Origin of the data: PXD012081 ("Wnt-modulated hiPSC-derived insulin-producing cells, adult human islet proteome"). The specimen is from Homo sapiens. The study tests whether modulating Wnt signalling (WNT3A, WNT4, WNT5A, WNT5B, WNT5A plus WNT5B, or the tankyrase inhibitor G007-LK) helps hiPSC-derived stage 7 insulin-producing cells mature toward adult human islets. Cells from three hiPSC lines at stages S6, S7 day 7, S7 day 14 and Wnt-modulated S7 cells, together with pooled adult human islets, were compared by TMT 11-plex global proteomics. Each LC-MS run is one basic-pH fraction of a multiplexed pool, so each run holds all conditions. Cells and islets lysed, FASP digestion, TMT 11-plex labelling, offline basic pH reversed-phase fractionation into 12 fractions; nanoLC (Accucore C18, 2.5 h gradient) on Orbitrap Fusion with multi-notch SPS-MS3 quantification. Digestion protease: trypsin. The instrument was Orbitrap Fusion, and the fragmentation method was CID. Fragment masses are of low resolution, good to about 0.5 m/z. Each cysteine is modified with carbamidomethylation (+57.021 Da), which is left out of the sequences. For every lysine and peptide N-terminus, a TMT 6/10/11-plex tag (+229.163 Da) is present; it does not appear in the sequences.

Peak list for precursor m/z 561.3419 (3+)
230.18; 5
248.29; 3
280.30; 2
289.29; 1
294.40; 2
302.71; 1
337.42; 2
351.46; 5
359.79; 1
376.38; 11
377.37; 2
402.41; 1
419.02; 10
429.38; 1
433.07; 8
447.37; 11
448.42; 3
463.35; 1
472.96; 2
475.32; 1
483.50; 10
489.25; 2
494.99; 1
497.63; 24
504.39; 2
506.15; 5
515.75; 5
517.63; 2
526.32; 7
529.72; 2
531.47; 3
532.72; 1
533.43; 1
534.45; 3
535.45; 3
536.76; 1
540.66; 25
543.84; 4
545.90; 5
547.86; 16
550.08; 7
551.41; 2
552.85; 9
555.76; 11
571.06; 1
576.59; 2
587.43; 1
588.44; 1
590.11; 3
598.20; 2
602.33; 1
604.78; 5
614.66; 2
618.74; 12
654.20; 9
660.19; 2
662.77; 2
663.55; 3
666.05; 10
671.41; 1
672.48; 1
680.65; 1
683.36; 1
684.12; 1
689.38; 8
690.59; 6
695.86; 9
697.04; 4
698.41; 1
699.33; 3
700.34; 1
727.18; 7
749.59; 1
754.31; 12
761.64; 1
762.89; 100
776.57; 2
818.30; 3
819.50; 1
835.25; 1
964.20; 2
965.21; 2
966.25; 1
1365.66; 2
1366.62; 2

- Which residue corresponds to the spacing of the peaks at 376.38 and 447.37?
  Observed difference: 70.99. Matching residue: alanine (A). Residue mass: 71.04.

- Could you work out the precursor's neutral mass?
  1681.004 Da = 3 × (m/z − 1.00728).

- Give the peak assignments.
  376.38 y(1) +K | 447.37 y(2) +A | 689.38 y(4) +EI | 351.46 b(2)++ +KN | 433.07 b(3)++ +Y | 497.63 b(4)++ +E | 618.74 b(6)++ +EI | 654.20 b(7)++ +A | 552.85 b(5)-H2O++ | 555.76 precursor-H2O+++ | 377.37 y(1) 13C | 448.42 y(2) 13C

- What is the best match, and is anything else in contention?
  KNYEEIAK, confident, 99%

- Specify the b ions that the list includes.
  b2, b3, b4, b6 and b7.

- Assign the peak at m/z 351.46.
  m/z 351.46 is assigned as b(2)++, that is, the first 2 residues (KN), charge 2+.